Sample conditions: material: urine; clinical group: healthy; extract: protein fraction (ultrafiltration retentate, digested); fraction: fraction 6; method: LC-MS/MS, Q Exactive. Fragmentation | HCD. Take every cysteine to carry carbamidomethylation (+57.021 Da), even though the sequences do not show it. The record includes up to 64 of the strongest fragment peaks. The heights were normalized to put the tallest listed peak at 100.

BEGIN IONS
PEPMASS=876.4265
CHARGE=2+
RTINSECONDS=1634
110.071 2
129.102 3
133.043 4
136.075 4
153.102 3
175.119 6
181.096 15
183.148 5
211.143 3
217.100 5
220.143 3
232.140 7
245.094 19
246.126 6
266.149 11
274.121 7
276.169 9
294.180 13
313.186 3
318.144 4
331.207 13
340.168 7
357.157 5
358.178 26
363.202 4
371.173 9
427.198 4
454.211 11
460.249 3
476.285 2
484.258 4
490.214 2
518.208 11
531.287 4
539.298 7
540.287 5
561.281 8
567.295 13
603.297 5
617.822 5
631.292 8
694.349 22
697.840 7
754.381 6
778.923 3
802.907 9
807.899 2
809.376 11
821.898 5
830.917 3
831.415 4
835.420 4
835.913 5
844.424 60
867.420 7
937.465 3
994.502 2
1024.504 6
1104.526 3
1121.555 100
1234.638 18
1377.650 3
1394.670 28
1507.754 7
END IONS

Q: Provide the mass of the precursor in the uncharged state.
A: By the relation M = (m/z − 1.00728) × 2, M is 1750.838 Da.

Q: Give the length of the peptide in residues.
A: The peptide is 15 residues long.

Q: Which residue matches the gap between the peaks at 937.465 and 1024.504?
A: Gap 87.039: serine (S), residue mass 87.032.

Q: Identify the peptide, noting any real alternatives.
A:
* M[Oxidation]PICLPSKDYAEVGR	firm

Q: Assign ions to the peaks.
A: 1121.56 -> y10, 844.42 -> parent-CH4SO^2, 1394.67 -> y12, 358.18 -> b3, 694.35 -> y6, 245.09 -> b2, 1234.64 -> y11, 181.10 -> b2-CH4SO, 294.18 -> b3-CH4SO, 567.30 -> b5-CH4SO, 331.21 -> y3, 454.21 -> b4-CH4SO, 518.21 -> b4, 809.38 -> y7, 371.17 -> PIC internal, 802.91 -> y14^2, 631.29 -> b5, 561.28 -> y10^2, 274.12 -> IC internal, 697.84 -> y12^2, 867.42 -> parent-H2O^2, 1507.75 -> y13, 232.14 -> y2, 340.17 -> b3-H2O, 1024.50 -> y9, 754.38 -> y13^2, 246.13 -> IC-CO internal, 175.12 -> y1, 183.15 -> PI-CO internal, 617.82 -> y11^2, 217.10 -> a2, 603.30 -> a5, 136.08 -> imm(Y), 531.29 -> y5, 484.26 -> PICL internal, 133.04 -> imm(C(cam)), 211.14 -> PI internal, 1377.65 -> y12-NH3, 460.25 -> y4, 937.47 -> y8, 1104.53 -> y10-NH3, 313.19 -> PSK internal, 490.21 -> a4, 994.50 -> b9-CH4SO